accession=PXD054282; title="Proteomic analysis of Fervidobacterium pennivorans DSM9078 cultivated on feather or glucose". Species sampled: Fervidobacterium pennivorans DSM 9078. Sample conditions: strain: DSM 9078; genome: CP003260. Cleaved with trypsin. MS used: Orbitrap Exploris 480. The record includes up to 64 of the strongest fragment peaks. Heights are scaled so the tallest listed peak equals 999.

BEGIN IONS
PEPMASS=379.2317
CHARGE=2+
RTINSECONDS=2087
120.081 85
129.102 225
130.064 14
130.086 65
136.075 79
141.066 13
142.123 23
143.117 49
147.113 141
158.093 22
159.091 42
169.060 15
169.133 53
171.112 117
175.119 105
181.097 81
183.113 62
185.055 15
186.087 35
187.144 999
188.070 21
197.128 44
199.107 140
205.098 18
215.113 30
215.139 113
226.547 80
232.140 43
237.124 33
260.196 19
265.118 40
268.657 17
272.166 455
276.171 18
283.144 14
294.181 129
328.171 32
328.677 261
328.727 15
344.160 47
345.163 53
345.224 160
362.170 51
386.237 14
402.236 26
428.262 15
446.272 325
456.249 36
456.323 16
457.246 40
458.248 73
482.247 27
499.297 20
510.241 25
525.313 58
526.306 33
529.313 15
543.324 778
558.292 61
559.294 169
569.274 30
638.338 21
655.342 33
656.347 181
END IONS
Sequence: TLPTIGR
Confidence: strong, 95%
Close rivals: none in contention
Theoretical neutral mass: 756.4494 Da; Share of listed intensity explained: 60%; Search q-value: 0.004; Protein match: Adenylosuccinate lyase (Ferpe_1988, H9UEU3); Position in protein: 133-139; Taxon: Fervidobacterium pennivorans; Measured neutral mass: 756.449 Da; Order taken from the database: T1-L2
Peak identities: 175.12 (y_1); 232.14 (y_2); 345.22 (y_3); 446.27 (y_4); 543.32 (y_5); 272.17 (y_5²⁺); 215.14 (b_2); 158.09 (y_1-NH3); 215.11 (y_2-NH3); 428.26 (y_4-H2O); 525.31 (y_5-H2O); 197.13 (b_2-H2O); 294.18 (b_3-H2O); 187.14 (a_2); 143.12 (int. IG-CO); 171.11 (int. IG); 181.10 (int. PT-H2O); 199.11 (int. PT)